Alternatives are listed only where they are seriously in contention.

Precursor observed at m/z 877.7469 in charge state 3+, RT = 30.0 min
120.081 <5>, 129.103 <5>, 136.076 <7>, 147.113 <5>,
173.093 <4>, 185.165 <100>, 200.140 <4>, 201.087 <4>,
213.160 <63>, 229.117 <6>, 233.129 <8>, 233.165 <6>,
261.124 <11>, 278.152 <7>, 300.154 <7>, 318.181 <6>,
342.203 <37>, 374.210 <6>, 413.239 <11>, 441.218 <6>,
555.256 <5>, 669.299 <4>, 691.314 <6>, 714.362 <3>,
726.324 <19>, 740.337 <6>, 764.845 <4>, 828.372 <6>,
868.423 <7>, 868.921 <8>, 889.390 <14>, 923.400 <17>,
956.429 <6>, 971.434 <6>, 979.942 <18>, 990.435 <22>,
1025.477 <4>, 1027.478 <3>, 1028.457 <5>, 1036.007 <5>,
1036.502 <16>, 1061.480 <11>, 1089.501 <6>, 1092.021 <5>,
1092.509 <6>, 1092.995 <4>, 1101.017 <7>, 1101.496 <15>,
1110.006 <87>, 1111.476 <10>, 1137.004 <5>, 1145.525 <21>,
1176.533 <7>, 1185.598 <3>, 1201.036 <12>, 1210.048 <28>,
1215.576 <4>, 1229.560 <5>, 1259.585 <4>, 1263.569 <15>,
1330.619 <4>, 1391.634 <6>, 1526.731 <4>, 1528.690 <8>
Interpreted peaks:
- y1 +K, 147.113
- y2 +M, 278.152
- y3 +Y, 441.218
- y4 +N, 555.256
- y5 +N, 669.299
- y6 +G, 726.324
- y7 +Y, 889.390
- y8 +T, 990.435
- y9 +V, 1089.501
- y10 +S, 1176.533
- y11 +S, 1263.569
- y12 +Q, 1391.634
- y13 +H, 1528.690
- y13++, 764.845
- y16++ +GME, 923.400
- y17++ +L, 979.942
- y18++ +Y, 1061.480
- y19++ +P, 1110.006
- y20++ +A, 1145.525
- y21++ +E, 1210.048
- y22++ +V, 1259.585
- b2 +LV, 213.160
- b3 +E, 342.203
- b4 +A, 413.239
- y1-H2O, 129.103
- y2-NH3, 261.124
- y17-NH3++, 971.434
- y19-NH3++, 1101.496
- y20-NH3++, 1137.004
- y21-H2O++, 1201.036
- a2, 185.165
- internal-EA-CO, 173.093
- internal-EA, 201.087
- internal-VE, 229.117
- internal-VEA, 300.154
- internal-PYL, 374.210
- internal-PYLGME, 691.314
- Y immonium, 136.076
Match: LVEAPYLGMEHQSSVTYGNNYMK, near certain, 99%
PTMs: none | Calculated monoisotopic mass: 2630.2145 Da | Precursor error: +1.7 ppm | Share of listed intensity explained: 81% | Cleavages seen: 20 of 22 | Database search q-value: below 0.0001 | Species: Cellulophaga lytica | Observed mass: 2630.219 Da | Residues whose order the peaks leave open: G8-E10

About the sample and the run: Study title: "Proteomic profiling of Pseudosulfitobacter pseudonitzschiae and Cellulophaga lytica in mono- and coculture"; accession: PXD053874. Species listed for the study: Cellulophaga lytica and Pseudosulfitobacter pseudonitzschiae. Recorded for this sample: material: cells from agar colonies; medium: RMAR agar (1.2% agar). The protease used was trypsin. Spectra were acquired by HCD fragmentation; the instrument was Orbitrap Exploris 480.